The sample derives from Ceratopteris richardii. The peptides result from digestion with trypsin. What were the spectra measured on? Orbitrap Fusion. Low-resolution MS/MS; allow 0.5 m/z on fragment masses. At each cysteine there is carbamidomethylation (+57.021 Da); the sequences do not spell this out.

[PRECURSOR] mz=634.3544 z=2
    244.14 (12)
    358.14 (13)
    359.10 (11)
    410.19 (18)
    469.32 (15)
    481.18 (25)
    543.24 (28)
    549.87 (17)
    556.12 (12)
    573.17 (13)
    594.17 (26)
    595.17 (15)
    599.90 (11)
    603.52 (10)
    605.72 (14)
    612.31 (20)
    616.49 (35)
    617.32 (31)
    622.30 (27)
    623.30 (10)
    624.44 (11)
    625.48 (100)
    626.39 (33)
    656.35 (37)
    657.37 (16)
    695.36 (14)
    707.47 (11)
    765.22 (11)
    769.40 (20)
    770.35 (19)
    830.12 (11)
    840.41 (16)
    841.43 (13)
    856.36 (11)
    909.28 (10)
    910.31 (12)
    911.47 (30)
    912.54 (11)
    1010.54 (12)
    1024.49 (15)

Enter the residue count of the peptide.
12 residues long.

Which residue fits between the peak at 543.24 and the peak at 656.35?
Gap of 113.11 observed, consistent with residue mass 113.08 for leucine or isoleucine (L/I).

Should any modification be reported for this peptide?
No, none to report.

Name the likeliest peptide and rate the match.
EQVAALINANPK, confident

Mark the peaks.
y2 at 244.14, y3 at 358.14, y5 at 543.24, y6 at 656.35, y7 at 769.40, y8 at 840.41, y9 at 911.47, y10 at 1010.54, b6 at 612.31, b9 at 910.31, b10 at 1024.49, b4-H2O at 410.19, b5-H2O at 481.18, precursor-H2O(2+) at 625.48, y6 13C at 657.37, y9 13C at 912.54

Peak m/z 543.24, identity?
The peak at m/z 543.24 belongs to y5, i.e. the last 5 residues (NANPK), charge 1+.